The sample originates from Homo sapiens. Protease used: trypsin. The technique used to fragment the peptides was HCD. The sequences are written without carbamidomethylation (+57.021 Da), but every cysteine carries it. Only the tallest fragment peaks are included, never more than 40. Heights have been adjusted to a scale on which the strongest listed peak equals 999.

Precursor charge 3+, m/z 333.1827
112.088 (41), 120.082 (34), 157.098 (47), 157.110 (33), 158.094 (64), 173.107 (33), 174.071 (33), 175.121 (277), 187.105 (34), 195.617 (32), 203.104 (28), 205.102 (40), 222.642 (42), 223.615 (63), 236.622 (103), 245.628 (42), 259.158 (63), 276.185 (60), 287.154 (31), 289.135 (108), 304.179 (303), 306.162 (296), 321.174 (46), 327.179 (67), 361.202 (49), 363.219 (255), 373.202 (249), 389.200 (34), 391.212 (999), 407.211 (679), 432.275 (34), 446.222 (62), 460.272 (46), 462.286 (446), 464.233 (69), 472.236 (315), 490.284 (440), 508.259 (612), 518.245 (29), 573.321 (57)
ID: RFSVTTMR (prob. 99%)
Calculated monoisotopic mass: 996.5175 Da
Error: +8.8 ppm
Protein match: Cytochrome P450 2B6 (CYP2B6, P20813)
Residues: 126-133
Taxon: Homo sapiens
Residues the ladder does not order: R1-F2
Annotated peaks: 112.088 imm(R-NH3), 120.082 imm(F), 157.110 y1-H2O, 158.094 y1-NH3, 175.121 y1, 187.105 b3-H2O++, 203.104 int. TT, 245.628 y4-H2O++, 276.185 a2, 287.154 b2-NH3, 289.135 y2-NH3, 304.179 b2, 306.162 y2, 327.179 prec-H2O+++, 363.219 a3, 373.202 b3-H2O, 389.200 y3-H2O, 391.212 b3, 407.211 y3, 462.286 a4, 490.284 b4, 508.259 y4, 573.321 b5-H2O